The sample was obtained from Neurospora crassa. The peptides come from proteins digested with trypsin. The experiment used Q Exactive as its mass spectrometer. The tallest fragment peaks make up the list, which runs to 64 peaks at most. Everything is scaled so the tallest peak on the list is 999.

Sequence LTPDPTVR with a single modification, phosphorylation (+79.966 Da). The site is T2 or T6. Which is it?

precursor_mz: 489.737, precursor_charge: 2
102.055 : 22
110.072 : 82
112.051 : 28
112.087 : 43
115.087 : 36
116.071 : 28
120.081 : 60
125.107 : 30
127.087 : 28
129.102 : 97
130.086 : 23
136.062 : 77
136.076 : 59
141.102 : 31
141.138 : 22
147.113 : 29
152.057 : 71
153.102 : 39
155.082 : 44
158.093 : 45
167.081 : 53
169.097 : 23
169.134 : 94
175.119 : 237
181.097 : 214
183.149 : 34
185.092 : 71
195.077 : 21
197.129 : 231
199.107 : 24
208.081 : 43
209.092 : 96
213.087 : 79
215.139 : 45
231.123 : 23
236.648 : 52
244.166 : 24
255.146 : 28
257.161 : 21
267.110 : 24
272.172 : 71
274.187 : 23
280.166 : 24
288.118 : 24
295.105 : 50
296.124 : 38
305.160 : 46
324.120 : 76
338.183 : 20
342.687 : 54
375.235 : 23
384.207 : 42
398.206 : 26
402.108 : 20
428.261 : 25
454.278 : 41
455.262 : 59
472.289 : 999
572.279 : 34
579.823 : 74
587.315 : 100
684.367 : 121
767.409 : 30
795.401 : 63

Assigned site T2: LT(ph)PDPTVR. Placement on T2 fits y4+ at 472.289, y5+ at 587.315 and y6+ at 684.367; placement on T6 does not.

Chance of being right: 99%
Assignments:
175.119 y1+ +R
274.187 y2+ +V
375.235 y3+ +T
472.289 y4+ +P
236.648 y4++
587.315 y5+ +D
684.367 y6+ +P
342.687 y6++
295.105 b2+ +LT(ph)
158.093 y1-NH3+
257.161 y2-NH3+
454.278 y4-H2O+
455.262 y4-NH3+
767.409 y7-H3PO4+
384.207 y7-H3PO4++
197.129 b2-H3PO4+
267.110 a2+
181.097 int PT-H2O
185.092 int PD-CO
199.107 int PT
213.087 int PD
112.087 immonium R-NH3